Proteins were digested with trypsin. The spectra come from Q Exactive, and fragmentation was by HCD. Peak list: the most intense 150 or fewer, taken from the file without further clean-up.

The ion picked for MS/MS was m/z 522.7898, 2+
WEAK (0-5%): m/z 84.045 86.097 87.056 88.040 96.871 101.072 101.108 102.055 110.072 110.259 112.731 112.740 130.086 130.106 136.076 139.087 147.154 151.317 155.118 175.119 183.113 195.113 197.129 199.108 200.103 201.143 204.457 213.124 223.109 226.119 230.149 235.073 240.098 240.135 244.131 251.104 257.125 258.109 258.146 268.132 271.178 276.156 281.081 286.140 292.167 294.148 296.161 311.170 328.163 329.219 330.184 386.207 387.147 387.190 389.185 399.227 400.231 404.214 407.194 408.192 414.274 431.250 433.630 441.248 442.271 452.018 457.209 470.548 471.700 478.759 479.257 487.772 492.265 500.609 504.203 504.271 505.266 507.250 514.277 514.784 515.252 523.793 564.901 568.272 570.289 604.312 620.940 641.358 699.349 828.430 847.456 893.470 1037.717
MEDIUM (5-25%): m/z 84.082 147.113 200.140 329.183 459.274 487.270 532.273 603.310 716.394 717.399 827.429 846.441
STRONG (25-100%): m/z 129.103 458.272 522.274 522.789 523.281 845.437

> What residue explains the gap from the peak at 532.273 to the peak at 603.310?
gap=71.037; residue=alanine (A); residue mass=71.037

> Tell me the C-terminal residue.
Lysine, i.e. K.

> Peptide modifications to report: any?
None to report.

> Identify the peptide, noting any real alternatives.
1. AKEIAQQEK: almost certain

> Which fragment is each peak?
84.05 [E-H2O immonium] | 84.08 [K-NH3 immonium] | 86.10 [L/I immonium] | 101.07 [Q immonium] | 101.11 [K immonium] | 102.06 [E immonium] | 129.10 [y1-H2O] | 130.09 [y1-NH3] | 130.11 [y1-H2O isotope] | 147.11 [y1] | 183.11 [b2-NH3] | 200.10 [internal AQ] | 200.14 [b2] | 201.14 [b2 isotope] | 213.12 [b4-NH3^2] | 240.10 [internal QE-H2O] | 257.13 [internal QQ] | 258.11 [internal QE] | 258.15 [y2-H2O] | 276.16 [y2] | 311.17 [b3-H2O] | 328.16 [internal AQQ] | 329.18 [b3] | 330.18 [b3 isotope] | 386.21 [y3-H2O] | 387.19 [y3-NH3] | 404.21 [y3] | 414.27 [a4] | 441.25 [internal IAQQ] | 442.27 [b4] | 478.76 [y8-NH3^2] | 479.26 [y8-NH3^2 isotope] | 487.27 [y8^2] | 487.77 [y8^2 isotope] | 514.28 [parent-NH3^2] | 515.25 [y4-NH3] | 522.79 [parent^2] | 532.27 [y4] | 603.31 [y5] | 604.31 [y5 isotope] | 641.36 [b6] | 716.39 [y6] | 717.40 [y6 isotope] | 827.43 [y7-H2O] | 828.43 [y7-H2O isotope] | 845.44 [y7] | 846.44 [y7 isotope]

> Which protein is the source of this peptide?
RNA polymerase-associated protein RTF1 (RTF1, P53064), residues 509 to 517.

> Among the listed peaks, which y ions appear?
y1, y2, y3, y4, y5, y6, y7 and y8.

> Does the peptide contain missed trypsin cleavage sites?
The sequence shows 1: after K2.

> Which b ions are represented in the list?
b2, b3, b4 and b6.